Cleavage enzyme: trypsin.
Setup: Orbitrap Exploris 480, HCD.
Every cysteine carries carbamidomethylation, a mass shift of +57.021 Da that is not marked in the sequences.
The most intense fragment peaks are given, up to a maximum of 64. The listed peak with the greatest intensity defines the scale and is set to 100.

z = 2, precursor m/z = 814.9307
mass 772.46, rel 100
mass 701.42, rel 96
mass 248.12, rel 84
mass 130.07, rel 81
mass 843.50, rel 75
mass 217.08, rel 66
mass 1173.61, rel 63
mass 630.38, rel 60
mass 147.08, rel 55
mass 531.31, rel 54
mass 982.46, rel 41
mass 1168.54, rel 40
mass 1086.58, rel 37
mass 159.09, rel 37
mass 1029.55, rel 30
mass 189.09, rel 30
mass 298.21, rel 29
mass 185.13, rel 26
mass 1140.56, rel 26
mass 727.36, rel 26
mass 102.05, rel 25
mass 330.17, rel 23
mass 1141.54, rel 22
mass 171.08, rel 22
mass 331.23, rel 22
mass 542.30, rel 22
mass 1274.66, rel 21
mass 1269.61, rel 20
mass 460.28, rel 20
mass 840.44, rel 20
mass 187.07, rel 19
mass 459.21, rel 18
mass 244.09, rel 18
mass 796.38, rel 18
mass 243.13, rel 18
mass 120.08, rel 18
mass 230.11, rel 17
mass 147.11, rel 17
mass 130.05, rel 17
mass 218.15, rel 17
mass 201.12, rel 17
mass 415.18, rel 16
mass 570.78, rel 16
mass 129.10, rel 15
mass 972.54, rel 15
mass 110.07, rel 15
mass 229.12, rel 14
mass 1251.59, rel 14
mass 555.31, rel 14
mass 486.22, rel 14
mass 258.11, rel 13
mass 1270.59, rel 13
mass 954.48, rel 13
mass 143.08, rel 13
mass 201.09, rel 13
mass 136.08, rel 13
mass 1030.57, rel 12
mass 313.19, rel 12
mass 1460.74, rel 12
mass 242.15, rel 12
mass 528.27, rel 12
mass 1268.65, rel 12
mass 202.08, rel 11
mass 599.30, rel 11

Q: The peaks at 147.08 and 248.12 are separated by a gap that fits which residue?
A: Spacing 101.04 -> threonine (T), residue mass 101.05.

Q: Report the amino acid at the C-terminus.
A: It is glutamine (Q).

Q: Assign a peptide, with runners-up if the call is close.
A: LDADLAQITQAQITQ (prob. 0.99)

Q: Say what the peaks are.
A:
248.12  y2
147.08  y1
727.36  b7
542.30  y5-H2O
840.44  b8
230.11  y2-H2O
130.05  y1-NH3
201.12  a2
415.18  b4
229.12  b2
528.27  b5
1268.65  b12
599.30  b6